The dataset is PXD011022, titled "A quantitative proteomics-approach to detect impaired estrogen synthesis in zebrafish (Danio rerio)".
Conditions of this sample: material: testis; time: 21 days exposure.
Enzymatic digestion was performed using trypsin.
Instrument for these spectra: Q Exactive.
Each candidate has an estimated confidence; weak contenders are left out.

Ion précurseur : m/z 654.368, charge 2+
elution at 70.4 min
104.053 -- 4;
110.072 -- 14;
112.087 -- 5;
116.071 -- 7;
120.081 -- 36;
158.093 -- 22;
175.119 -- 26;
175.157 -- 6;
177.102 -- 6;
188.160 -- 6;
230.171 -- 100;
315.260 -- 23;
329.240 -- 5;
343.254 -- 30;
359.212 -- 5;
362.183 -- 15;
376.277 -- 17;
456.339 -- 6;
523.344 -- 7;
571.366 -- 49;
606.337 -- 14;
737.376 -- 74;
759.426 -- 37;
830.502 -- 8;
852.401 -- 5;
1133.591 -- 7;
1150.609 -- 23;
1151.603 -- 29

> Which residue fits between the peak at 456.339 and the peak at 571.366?
Gap of 115.027 observed, consistent with residue mass 115.027 for aspartate (D).

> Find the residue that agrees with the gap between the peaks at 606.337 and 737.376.
The observed gap, 131.039, agrees with the residue mass of methionine (M), 131.040.

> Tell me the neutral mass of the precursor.
It is 1306.721 Da, since (m/z − 1.00728) × 2 gives that value.

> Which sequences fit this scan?
(tmt)-LIDMGVAGFR
Chance of being right: 0.99

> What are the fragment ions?
immonium M 104.05
immonium R-NH3 112.09
immonium F 120.08
y1-NH3 158.09
y1 175.12
intact tag 230.17
a1 315.26
b1 343.25
y3-NH3 362.18
b2 456.34
b3 571.37
y6 606.34
y7 737.38
b5 759.43
y8 852.40

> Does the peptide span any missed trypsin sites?
There are none.